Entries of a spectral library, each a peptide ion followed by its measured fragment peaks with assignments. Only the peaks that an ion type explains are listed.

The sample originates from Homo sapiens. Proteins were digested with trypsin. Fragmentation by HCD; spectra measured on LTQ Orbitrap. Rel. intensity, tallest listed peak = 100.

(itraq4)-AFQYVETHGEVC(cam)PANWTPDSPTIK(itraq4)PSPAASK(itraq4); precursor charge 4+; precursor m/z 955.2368
110.0708; 42 imm H
120.0804; 47 imm F
136.0753; 36 imm Y
159.0911; 23 imm W
283.1395; 20 int(PAN)
291.2147; 100 y1
329.1275; 18 int(C(cam)PA)
378.2485; 77 y2
449.2858; 24 y3
491.2751; 43 b3
537.3334; 22 y8++
560.7812; 16 b8++
589.2948; 16 b9++
617.3755; 44 y5
653.8128; 73 b10++
692.9266; 30 y11++
703.3490; 33 b11++
703.8504; 39 b11++ M+1
736.4434; 57 y12++
736.9443; 63 y12++ M+1
753.4049; 20 b5
783.3660; 29 b12++
801.4584; 70 y7
842.4776; 25 y14++
882.4520; 17 b6
Est. probability: 99%

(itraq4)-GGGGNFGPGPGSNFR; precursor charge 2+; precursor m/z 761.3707
112.0864; 5 imm R-NH3
120.0805; 13 imm F
127.0861; 5 int(GP-CO)
145.1080; 11 intact tag
155.0808; 10 int(GP)
158.0916; 9 y1-NH3
175.1185; 18 y1
202.1318; 7 b1
288.1792; 4 a3
316.1744; 10 b3
322.1871; 6 y2
345.2026; 5 a4
373.1976; 18 b4
419.2032; 4 y3-NH3
436.2296; 5 y3
459.2443; 12 a5
487.2390; 100 b5
503.2255; 5 int(PGSNF)
523.2610; 5 y4
580.2798; 5 y5
606.3117; 33 a6
634.3080; 24 b6
677.3361; 21 y6
691.3298; 37 b7
734.3580; 8 y7
752.8559; 26 precursor-NH3++
831.4097; 14 y8
845.4057; 4 b9
888.4286; 11 y9
Est. probability: 99%

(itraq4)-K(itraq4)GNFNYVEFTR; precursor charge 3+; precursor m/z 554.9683
120.0809; 28 imm F
136.0758; 26 imm Y
145.1085; 13 intact tag
158.0922; 5 y1-NH3
175.1190; 9 y1
276.1670; 2 y2
294.6923; 37 b3++
368.2266; 14 b4++
406.2086; 3 y3-NH3
416.2405; 3 b5-H2O++
416.7347; 17 b5-NH3++
423.2357; 29 y3
425.2478; 100 b5++
498.2697; 3 b6-NH3++
506.7795; 17 b6++
534.2675; 10 y4-H2O
547.2990; 2 b7-H2O++
549.2935; 15 precursor-NH3+++
552.2783; 55 y4
588.3781; 17 b3
620.8357; 5 b8++
651.3469; 42 y5
707.4512; 4 a4
735.4473; 4 b4
814.4097; 12 y6
849.4899; 9 b5
Est. probability: 99%

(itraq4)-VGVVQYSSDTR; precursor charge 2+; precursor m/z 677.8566
112.0866; 7 imm R-NH3
136.0757; 11 imm Y
145.1085; 25 intact tag
157.1080; 6 y1-H2O
158.0923; 23 y1-NH3
175.1188; 45 y1
216.1817; 9 a1
244.1763; 13 b1
258.1562; 11 y2-H2O
259.1400; 18 y2-NH3
276.1664; 100 y2
301.1978; 14 b2
372.2716; 81 a3
400.2667; 67 b3
471.3398; 13 a4
499.3339; 27 b4
548.2371; 4 y5-NH3
565.2545; 10 y5
627.3917; 24 b5
669.3522; 4 precursor-NH3++
728.3194; 14 y6
790.4579; 7 b6
856.3798; 8 y7
955.4451; 6 y8
1079.5493; 8 b9
1111.5320; 5 y10
Est. probability: 99%